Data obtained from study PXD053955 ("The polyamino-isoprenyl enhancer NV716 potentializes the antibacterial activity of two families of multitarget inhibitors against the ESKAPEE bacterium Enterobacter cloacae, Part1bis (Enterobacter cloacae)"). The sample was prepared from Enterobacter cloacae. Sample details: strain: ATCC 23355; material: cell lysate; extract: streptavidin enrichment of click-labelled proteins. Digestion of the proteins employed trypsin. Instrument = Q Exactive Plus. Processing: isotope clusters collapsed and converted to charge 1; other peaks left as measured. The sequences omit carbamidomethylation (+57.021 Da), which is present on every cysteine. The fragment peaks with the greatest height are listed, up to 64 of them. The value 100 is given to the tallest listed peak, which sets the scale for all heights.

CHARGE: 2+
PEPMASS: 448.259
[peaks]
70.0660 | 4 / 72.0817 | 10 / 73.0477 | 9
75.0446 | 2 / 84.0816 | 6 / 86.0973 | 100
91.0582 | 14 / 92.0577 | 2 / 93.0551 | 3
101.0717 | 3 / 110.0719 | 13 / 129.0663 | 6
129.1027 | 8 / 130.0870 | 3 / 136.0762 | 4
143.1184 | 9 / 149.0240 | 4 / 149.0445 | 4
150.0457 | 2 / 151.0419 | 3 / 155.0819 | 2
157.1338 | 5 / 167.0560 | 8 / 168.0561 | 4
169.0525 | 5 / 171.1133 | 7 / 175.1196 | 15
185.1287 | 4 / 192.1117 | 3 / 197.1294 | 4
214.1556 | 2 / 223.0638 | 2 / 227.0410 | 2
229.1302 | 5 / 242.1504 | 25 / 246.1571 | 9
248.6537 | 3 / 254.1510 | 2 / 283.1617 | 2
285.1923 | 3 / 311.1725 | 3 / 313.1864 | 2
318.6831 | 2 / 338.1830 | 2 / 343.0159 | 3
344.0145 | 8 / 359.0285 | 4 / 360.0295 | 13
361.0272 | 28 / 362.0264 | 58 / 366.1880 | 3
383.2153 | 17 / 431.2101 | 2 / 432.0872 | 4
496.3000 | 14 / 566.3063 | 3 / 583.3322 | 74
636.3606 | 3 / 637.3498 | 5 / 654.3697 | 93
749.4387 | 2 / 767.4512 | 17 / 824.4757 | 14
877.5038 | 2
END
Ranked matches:
#1 AGLASLHAR	99%
Modified residues: none | Explained intensity: 66% | Backbone bonds with an ion: 8 of 8 | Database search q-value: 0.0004 | Precursor neutral mass: 894.503 Da
Identified fragments: imm L/I (86.0973); a2+ (101.0717); imm H (110.0719); b2+ (129.0663); internal GL-CO (143.1184); internal LA-CO (157.1338); internal GL (171.1133); y1+ (175.1196); internal LA (185.1287); a3+ (214.1556); y2-NH3+ (229.1302); b3+ (242.1504); y2+ (246.1571); y4++ (248.6537); y5-H2O++ (283.1617); a4+ (285.1923); b4+ (313.1864); y6-H2O++ (318.6831); internal SLH (338.1830); y3-NH3+ (366.1880); y3+ (383.2153); y4+ (496.3000); y5-NH3+ (566.3063); y5+ (583.3322); y6-H2O+ (636.3606); y6+ (654.3697); y7-H2O+ (749.4387); y7+ (767.4512); y8+ (824.4757)